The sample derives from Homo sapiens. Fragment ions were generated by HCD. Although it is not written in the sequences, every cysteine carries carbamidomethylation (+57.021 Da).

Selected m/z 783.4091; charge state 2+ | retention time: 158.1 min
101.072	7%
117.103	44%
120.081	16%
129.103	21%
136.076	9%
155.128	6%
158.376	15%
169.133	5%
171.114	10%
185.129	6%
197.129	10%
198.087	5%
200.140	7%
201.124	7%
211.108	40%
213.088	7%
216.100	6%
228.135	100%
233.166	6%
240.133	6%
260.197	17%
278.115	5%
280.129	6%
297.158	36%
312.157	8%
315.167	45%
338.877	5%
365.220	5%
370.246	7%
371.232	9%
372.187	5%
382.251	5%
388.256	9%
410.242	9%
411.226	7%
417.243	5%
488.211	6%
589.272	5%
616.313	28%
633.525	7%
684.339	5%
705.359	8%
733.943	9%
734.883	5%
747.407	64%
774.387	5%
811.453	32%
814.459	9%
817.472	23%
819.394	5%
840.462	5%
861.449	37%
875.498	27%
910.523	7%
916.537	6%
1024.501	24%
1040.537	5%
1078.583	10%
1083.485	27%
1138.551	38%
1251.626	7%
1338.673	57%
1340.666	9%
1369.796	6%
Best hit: VQSINYNPFDQKL
Chance of being right: 0.90
Monoisotopic mass: 1564.7886 Da; Backbone bonds with an ion: 8 of 12; From protein: Olfactomedin-4 (OLFM4, Q6UX06); Organism: Homo sapiens
Interpreted peaks:
* 260.197 = y2
* 388.256 = y3
* 747.407 = y6
* 861.449 = y7
* 1024.501 = y8
* 1138.551 = y9
* 1251.626 = y10
* 1338.673 = y11
* 228.135 = b2
* 315.167 = b3
* 705.359 = b6
* 819.394 = b7
* 370.246 = y3-H2O
* 371.232 = y3-NH3
* 211.108 = b2-NH3
* 297.158 = b3-H2O
* 410.242 = b4-H2O
* 411.226 = b4-NH3
* 200.140 = a2
* 198.087 = internal QS-H2O
* 201.124 = internal SI
* 216.100 = internal QS
* 278.115 = internal NY
* 372.187 = internal DQK
* 488.211 = internal PFDQ
* 616.313 = internal PFDQK
* 101.072 = Q immonium
* 120.081 = F immonium
* 136.076 = Y immonium